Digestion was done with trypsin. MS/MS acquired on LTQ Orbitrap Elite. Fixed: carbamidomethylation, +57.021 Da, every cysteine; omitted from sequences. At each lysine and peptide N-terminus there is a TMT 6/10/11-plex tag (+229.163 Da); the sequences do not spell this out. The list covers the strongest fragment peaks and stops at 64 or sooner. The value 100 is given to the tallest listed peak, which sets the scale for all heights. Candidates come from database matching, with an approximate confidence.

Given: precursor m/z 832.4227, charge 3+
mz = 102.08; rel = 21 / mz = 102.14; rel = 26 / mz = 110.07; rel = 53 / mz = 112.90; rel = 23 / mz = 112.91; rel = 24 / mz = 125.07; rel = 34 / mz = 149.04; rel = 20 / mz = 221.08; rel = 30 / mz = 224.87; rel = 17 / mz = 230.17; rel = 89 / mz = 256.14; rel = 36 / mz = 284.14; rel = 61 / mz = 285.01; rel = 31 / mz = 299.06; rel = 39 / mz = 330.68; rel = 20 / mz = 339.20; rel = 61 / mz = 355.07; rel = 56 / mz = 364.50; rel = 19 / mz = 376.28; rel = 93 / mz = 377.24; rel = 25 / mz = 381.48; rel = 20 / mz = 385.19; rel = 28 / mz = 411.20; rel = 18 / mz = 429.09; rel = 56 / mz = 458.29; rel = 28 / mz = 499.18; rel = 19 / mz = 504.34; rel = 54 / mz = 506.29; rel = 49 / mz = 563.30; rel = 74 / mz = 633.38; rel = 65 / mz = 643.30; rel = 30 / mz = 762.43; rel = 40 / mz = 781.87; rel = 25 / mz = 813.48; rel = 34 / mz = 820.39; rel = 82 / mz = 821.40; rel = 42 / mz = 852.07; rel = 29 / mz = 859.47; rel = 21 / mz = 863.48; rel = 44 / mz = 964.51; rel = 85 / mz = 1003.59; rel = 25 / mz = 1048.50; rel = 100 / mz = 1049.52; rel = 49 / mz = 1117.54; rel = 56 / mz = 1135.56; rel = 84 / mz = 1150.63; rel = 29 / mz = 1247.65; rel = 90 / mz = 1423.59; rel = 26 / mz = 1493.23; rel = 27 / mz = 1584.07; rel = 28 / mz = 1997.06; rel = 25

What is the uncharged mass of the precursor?
The calculation (m/z − 1.00728) × 3 returns 2494.246 Da.

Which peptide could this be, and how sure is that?
FEGPCIDSIPWTTEEQK
ID confidence: 99%

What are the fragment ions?
  1048.50 b7
  376.28 y1
  1247.65 y8
  230.17 whole tag
  964.51 y6
  820.39 b5
  563.30 b3
  633.38 y3
  504.34 y2
  506.29 b2
  762.43 y4
  385.19 PWT internal
  377.24 b1

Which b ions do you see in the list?
b1, b2, b3, b5 and b7.

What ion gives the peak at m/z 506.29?
Assignment for m/z 506.29: b2, i.e. the first 2 residues (FE), charge 1+.

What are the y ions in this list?
y1, y2, y3, y4, y6 and y8.

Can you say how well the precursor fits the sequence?
With a calculated m/z of 832.4225, the error comes to +0.3 ppm.